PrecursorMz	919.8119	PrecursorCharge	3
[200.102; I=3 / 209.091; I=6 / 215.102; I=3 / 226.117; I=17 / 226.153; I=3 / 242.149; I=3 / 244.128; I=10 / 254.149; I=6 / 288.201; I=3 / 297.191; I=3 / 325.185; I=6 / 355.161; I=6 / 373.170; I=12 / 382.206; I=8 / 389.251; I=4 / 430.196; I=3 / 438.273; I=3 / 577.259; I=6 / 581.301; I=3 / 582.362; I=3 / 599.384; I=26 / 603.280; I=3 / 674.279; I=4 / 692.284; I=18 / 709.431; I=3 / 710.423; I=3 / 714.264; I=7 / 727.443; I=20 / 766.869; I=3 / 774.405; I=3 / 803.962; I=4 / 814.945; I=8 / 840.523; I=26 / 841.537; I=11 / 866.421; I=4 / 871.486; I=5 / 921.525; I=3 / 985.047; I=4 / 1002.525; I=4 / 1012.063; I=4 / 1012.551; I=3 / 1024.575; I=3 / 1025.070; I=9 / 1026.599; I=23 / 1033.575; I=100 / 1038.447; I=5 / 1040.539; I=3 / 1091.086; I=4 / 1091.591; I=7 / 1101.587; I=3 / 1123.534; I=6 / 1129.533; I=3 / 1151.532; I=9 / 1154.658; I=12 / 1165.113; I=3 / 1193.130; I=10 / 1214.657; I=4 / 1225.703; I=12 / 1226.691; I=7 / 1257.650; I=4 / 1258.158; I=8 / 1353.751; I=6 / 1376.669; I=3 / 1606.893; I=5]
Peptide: no confident match
Neutral mass: 2756.414 Da

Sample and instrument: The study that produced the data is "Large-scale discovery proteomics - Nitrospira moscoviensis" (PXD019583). Species of origin: Nitrospira moscoviensis. Recorded for this sample: run type: fraction series; strain: M-1; genome: NZ_CP011801.1; material: cells; medium: NOB mineral salts medium with nitrite; setting: membrane bioreactor, steady state; extract: soluble protein fraction, high pH reversed-phase fractionated; fraction: high pH fraction 7. Digestion of the proteins employed trypsin. These spectra were measured on Q Exactive.